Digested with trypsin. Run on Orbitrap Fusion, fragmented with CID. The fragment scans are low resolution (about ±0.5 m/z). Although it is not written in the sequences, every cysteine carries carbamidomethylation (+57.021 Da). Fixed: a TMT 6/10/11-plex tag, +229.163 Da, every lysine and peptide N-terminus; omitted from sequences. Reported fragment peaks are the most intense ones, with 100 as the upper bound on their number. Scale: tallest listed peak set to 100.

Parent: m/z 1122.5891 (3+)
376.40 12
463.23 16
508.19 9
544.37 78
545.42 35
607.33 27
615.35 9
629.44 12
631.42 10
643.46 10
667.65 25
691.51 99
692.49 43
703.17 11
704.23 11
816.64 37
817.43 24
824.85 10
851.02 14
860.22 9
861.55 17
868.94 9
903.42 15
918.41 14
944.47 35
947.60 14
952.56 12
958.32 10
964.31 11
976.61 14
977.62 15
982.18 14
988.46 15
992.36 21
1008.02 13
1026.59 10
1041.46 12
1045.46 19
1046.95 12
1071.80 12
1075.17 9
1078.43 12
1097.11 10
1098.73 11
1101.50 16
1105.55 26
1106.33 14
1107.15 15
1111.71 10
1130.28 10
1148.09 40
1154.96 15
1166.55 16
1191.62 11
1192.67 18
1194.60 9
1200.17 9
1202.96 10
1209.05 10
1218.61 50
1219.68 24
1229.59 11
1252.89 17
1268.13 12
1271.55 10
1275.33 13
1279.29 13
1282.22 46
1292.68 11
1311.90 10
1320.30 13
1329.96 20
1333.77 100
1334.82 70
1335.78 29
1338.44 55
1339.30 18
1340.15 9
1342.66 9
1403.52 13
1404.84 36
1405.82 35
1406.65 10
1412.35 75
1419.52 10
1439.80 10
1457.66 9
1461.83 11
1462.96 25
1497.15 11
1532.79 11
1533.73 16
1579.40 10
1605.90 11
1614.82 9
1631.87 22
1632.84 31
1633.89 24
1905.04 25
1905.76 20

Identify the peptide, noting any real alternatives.
YDVPSNAELWQVSWQPFLDGIFPAK
Match probability: 99%
Competing matches: nothing close

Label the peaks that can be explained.
y1 376.40 | b2 508.19 | y3 544.37 | y3+i 545.42 | b3 607.33 | y4 691.51 | y4+i 692.49 | b12²⁺ 816.64 | b13-H2O²⁺ 851.02 | b13²⁺ 860.22 | y6 861.55 | y7 976.61 | b15-H2O²⁺ 1008.02 | b8 1105.55 | b17-H2O²⁺ 1130.28 | b9 1218.61 | y10 1333.77 | y10+i 1334.82 | b21²⁺ 1338.44 | b10 1404.84 | b10+i 1405.82 | y11 1461.83 | b11 1532.79 | b12 1631.87 | b14 1905.04

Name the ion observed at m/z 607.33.
The identity of the m/z 607.33 peak is b3: the first 3 residues (YDV), charge 1+.

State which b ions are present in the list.
b2, b3, b8, b9, b10, b11, b12, b13, b14 and b21.

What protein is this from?
Eukaryotic translation initiation factor 2A (EIF2A, Q9BY44), residues 400 to 424.

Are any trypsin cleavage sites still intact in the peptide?
No.